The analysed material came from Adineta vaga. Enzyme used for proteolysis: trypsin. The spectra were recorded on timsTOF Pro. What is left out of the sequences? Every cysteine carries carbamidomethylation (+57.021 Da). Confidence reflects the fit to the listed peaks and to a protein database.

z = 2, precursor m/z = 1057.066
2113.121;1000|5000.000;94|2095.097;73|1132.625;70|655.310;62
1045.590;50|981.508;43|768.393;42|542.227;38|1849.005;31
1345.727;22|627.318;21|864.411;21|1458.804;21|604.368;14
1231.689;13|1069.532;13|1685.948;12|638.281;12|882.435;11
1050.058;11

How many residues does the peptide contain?
Its length is 19 residues.

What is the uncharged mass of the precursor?
Take the m/z, subtract 1.00728, multiply what remains by 2, and you get 2112.117 Da.

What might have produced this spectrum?
TYYNILNVSPTATASEIKK
Confidence: 0.99

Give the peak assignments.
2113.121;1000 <p>|5000.000;94 <?>|2095.097;73 <?>|1132.625;70 <y11>|655.310;62 <b5>
1045.590;50 <y10>|981.508;43 <b8>|768.393;42 <b6>|542.227;38 <b4>|1849.005;31 <y17>
1345.727;22 <y13>|627.318;21 <a5>|864.411;21 <?>|1458.804;21 <y14>|604.368;14 <y5>
1231.689;13 <y12>|1069.532;13 <?>|1685.948;12 <y16>|638.281;12 <b5-NH3>|882.435;11 <b7>
1050.058;11 <?>

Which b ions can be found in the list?
b4, b5, b6, b7 and b8.

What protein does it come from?
J domain-containing protein (EDS130_LOCUS13903, A0A816BN59, Adineta ricciae), residues 37 to 55; it is shared, with other genes numbering 2.

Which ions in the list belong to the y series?
y5, y10, y11, y12, y13, y14, y16 and y17.

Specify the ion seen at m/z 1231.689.
The peak at m/z 1231.689 belongs to y12, i.e. the last 12 residues (VSPTATASEIKK), charge 1+.